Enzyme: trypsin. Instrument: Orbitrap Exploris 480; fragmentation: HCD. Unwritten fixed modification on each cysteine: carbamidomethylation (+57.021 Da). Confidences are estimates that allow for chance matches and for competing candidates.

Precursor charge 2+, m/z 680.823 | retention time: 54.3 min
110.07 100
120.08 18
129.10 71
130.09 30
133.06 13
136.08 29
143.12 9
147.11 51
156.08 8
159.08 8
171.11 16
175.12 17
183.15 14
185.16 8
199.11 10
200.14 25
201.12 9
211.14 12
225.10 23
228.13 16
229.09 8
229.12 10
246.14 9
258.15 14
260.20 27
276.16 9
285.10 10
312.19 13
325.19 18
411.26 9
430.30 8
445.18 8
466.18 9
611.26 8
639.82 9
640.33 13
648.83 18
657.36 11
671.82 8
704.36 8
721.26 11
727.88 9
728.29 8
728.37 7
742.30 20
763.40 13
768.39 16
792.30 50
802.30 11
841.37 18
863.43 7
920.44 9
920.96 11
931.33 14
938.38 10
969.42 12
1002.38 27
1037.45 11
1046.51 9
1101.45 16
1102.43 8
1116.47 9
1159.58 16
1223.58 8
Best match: HSDM[Oxidation]DSLEAVLK (prob. 99%)
Modifications: oxidation on M4 | Chemical formula: C56H93N15O22S | Intensity explained: 42% | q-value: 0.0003
Ions assigned: 110.07 (H immonium) | 129.10 (y1-H2O) | 130.09 (y1-NH3) | 147.11 (y1) | 225.10 (b2) | 260.20 (y2) | 430.30 (y4) | 466.18 (b8²⁺) | 648.83 (parent-CH4SO²⁺) | 671.82 (parent-H2O²⁺) | 802.30 (b7) | 938.38 (b9-CH4SO) | 1002.38 (b9) | 1037.45 (b10-CH4SO) | 1101.45 (b10) | 1159.58 (y11-CH4SO) | 1223.58 (y11)